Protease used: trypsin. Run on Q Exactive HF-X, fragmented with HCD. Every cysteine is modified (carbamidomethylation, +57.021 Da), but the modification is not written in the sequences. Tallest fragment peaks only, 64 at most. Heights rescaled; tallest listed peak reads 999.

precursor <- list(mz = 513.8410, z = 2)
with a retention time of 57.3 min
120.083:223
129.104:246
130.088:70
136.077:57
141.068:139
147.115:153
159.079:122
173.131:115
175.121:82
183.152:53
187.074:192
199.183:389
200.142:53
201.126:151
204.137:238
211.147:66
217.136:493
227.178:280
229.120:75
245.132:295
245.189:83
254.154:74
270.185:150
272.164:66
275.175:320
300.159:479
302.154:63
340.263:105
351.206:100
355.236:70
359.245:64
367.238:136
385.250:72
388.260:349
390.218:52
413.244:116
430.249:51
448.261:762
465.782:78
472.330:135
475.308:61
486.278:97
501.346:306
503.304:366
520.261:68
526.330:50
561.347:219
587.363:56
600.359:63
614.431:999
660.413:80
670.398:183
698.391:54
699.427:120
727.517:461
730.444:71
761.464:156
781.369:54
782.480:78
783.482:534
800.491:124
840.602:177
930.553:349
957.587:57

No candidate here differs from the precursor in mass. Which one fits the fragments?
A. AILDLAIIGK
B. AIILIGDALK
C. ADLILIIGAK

C = ADLILIIGAK. Matched ions (b and y): 6 for A, 1 for B and 11 for C.

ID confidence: 99%
Peak labels: 614.431 (y_6+), 300.159 (b_3+), 727.517 (y_7+), 388.260 (y_4+), 275.175 (y_3+), 501.346 (y_5+), 129.104 (y_1-H2O+), 187.074 (b_2+), 840.602 (y_8+), 147.115 (y_1+), 201.126 (y_2-NH3+), 159.079 (a_2+), 413.244 (b_4+), 340.263 (int(LIL)), 385.250 (a_4+), 130.088 (y_1-NH3+), 355.236 (int(IIGA)), 272.164 (a_3+), 200.142 (y_2-H2O+), 526.330 (b_5+)